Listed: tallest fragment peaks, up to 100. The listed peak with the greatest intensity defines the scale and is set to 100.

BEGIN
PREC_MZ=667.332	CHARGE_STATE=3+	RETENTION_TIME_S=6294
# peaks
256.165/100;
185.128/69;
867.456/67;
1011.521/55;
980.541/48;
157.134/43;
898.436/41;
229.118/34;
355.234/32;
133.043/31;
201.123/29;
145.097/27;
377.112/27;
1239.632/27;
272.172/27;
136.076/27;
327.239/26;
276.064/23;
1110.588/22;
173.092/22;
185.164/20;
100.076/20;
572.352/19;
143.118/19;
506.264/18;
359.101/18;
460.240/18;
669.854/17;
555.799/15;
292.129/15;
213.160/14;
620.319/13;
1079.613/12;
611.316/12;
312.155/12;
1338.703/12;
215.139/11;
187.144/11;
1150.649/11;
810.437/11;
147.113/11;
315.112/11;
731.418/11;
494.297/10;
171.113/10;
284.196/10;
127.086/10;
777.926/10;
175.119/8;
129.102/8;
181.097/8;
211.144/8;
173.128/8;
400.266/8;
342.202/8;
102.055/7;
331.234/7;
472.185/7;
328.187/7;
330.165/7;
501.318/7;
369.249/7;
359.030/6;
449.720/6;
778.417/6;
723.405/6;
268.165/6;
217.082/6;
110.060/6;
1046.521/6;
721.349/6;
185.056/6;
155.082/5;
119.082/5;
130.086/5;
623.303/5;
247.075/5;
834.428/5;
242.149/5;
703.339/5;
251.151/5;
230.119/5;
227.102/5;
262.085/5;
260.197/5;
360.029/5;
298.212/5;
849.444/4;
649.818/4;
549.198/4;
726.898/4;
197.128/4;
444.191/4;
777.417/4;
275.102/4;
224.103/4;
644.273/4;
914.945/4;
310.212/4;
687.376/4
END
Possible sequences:
1. ATC(+57.02)DTIVEVLN(-17.03)GGDATKPR (0.70)
2. something unlisted (0.30)
What each peak is: 102.055 -> E immonium, 133.043 -> C(cam) immonium, 145.097 -> a2, 155.082 -> b2-18, 173.092 -> b2, 175.119 -> y1, 272.172 -> y2, 312.155 -> internal-DTI-18, 315.112 -> b3-18, 328.187 -> internal-VEV, 330.165 -> internal-DTI, 342.202 -> internal-IVE, 359.101 -> internal-TC(+57.02)D-18, 377.112 -> internal-TC(+57.02)D, 400.266 -> y3, 449.720 -> y9^2, 501.318 -> y4, 506.264 -> y10^2, 549.198 -> b5, 555.799 -> y11^2, 572.352 -> y5, 611.316 -> y12-18^2, 620.319 -> y12^2, 644.273 -> b6-18, 669.854 -> y13^2, 687.376 -> y6, 834.428 -> y16^2, 898.436 -> y9, 1011.521 -> y10, 1110.588 -> y11, 1239.632 -> y12, 1338.703 -> y13

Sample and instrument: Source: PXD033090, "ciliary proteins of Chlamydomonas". The biological source of the sample is Chlamydomonas reinhardtii. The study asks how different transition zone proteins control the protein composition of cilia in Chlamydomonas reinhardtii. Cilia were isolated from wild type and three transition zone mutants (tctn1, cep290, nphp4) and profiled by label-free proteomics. The sample: strain: 21gr (CC-1690, mt+); genotype: wild type; material: cilia. Cleaved with trypsin. Mass spectrometer: Q Exactive HF. Fragmentation method: HCD.